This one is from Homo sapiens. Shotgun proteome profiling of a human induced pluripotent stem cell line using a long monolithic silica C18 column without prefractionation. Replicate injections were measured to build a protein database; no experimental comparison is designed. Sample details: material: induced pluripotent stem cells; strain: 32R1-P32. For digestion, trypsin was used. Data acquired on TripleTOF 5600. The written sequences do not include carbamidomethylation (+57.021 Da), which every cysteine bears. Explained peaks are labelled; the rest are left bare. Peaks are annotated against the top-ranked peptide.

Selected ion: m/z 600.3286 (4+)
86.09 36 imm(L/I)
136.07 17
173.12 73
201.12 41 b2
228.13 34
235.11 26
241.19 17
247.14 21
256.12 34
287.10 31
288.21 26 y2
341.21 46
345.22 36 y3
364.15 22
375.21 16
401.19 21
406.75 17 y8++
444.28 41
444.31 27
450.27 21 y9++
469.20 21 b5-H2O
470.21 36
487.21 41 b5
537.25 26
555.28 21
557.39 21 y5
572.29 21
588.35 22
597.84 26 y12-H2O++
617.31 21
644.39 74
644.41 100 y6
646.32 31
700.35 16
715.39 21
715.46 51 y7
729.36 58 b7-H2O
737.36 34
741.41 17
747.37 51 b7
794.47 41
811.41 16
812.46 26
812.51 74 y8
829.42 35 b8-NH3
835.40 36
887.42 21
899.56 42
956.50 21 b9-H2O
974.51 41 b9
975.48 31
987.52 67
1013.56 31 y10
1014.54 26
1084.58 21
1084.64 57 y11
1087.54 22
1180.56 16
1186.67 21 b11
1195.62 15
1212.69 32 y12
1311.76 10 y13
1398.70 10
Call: SIDNGIFVQLVQANSPASLVGLR - 99%
Modified residues: none | Molecular formula: C106H176N30O33 | Mass error: -6.8 ppm | Matched intensity: 43% | Bonds covered: 15 of 22 | Observed mass: 2397.285 Da | Order taken from the database: S1-I2, D3-G5, I6-F7, V8-Q9, L19-V20, L22-R23